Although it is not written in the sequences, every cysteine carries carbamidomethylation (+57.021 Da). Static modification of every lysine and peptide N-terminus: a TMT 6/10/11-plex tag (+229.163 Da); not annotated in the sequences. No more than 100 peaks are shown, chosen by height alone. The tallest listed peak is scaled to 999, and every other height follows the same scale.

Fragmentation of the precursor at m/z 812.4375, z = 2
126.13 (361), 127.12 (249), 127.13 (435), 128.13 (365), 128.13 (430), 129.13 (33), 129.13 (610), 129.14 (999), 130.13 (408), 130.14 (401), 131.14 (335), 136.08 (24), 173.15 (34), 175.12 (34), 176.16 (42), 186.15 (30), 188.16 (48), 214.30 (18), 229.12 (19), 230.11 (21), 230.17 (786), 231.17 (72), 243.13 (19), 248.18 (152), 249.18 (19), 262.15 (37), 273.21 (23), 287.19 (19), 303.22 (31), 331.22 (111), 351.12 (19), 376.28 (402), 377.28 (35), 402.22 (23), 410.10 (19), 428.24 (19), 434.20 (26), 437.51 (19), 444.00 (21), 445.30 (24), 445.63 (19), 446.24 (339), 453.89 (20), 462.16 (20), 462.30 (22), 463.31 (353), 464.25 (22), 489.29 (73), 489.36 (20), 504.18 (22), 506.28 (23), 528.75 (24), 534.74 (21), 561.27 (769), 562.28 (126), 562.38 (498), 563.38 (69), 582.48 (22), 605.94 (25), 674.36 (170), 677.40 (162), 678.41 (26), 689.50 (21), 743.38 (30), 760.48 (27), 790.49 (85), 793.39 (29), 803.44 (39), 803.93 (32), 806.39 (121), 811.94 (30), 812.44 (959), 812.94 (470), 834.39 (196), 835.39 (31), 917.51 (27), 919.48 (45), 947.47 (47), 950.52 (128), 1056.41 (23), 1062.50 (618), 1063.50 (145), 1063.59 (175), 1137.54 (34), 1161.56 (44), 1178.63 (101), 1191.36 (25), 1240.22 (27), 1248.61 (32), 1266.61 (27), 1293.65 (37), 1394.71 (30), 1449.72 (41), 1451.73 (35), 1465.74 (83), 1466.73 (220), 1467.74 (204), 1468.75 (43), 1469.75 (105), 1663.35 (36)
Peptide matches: {"TDDLCLDVSK": 0.99}
Error: +0.8 ppm | Matched intensity: 85% | Cleavages seen: 9 of 9 | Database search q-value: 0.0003 | Protein: Polypeptide N-acetylgalactosaminyltransferase 1 (GALNT1, Q10472) | Precursor neutral mass: 1622.860 Da | Order taken from the database: none
Peak annotations:
| m/z | ion |
|---|---|
| 126.13 | reporter ion |
| 127.12 | reporter ion |
| 127.13 | reporter ion |
| 128.13 | reporter ion |
| 128.13 | reporter ion |
| 129.13 | reporter ion |
| 129.13 | reporter ion |
| 129.14 | reporter ion |
| 130.13 | reporter ion |
| 130.14 | reporter ion |
| 131.14 | reporter ion |
| 229.12 | int(DL) |
| 230.17 | tag ion |
| 231.17 | tag ion M+1 |
| 303.22 | a1 |
| 331.22 | b1 |
| 376.28 | y1 |
| 377.28 | y1 M+1 |
| 428.24 | b2-H2O |
| 445.30 | y2-H2O |
| 446.24 | b2 |
| 463.31 | y2 |
| 504.18 | int(DDLC) |
| 561.27 | b3 |
| 562.28 | b3 M+1 |
| 562.38 | y3 |
| 563.38 | y3 M+1 |
| 674.36 | b4 |
| 677.40 | y4 |
| 678.41 | y4 M+1 |
| 790.49 | y5 |
| 803.44 | precursor-H2O++ |
| 803.93 | precursor-NH3++ |
| 806.39 | a5 |
| 812.44 | precursor++ |
| 812.94 | precursor++ M+1 |
| 834.39 | b5 |
| 835.39 | b5 M+1 |
| 919.48 | a6 |
| 947.47 | b6 |
| 950.52 | y6 |
| 1062.50 | b7 |
| 1063.50 | b7 M+1 |
| 1063.59 | y7 |
| 1161.56 | b8 |
| 1178.63 | y8 |
| 1293.65 | y9 |

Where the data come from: organism=Homo sapiens. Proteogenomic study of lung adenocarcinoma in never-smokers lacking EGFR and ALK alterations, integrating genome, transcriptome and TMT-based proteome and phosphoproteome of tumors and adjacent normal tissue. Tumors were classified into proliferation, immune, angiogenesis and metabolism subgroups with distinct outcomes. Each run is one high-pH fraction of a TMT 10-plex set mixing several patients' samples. Protease: trypsin. Mass spectrometer Q Exactive, fragmentation HCD.